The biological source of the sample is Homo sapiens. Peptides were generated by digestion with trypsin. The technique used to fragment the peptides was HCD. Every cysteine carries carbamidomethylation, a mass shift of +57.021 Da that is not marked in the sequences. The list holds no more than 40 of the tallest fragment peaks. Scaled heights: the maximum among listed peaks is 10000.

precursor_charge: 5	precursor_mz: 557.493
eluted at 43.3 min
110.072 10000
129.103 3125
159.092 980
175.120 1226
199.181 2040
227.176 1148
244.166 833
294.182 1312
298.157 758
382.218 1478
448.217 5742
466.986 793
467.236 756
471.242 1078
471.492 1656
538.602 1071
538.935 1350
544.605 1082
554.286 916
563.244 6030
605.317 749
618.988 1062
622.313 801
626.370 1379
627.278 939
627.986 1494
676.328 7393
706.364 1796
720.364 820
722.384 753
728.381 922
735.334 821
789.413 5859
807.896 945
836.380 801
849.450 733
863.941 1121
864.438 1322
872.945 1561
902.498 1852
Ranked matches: {"KWTPLHAAAASGHTDSLHLLIDSGER": "90%"}
Modifications: none
Molecular formula: C122H191N37O38
Theoretical neutral mass: 2782.4151 Da
Intensity explained: 73%
Cleavages seen: 11 of 25
Protein match: Serine/threonine-protein phosphatase 6 regulatory ankyrin repeat subunit C (ANKRD52, Q8NB46)
Position in protein: 652-677
Protein's organism: Homo sapiens
Marked peaks:
- imm(H), 110.072
- imm(W), 159.092
- y(1), 175.120
- int LL-28, 199.181
- int LL, 227.176
- b(2)-17, 298.157
- b(6)^2, 382.218
- y(4), 448.217
- b(16)^3, 544.605
- y(5), 563.244
- b(5), 626.370
- b(18)^3, 627.986
- y(6), 676.328
- b(14)-18^2, 706.364
- y(13)^2, 728.381
- y(7), 789.413
- b(16)-17^2, 807.896
- b(17)-18^2, 863.941
- b(17)-17^2, 864.438
- b(17)^2, 872.945
- y(8), 902.498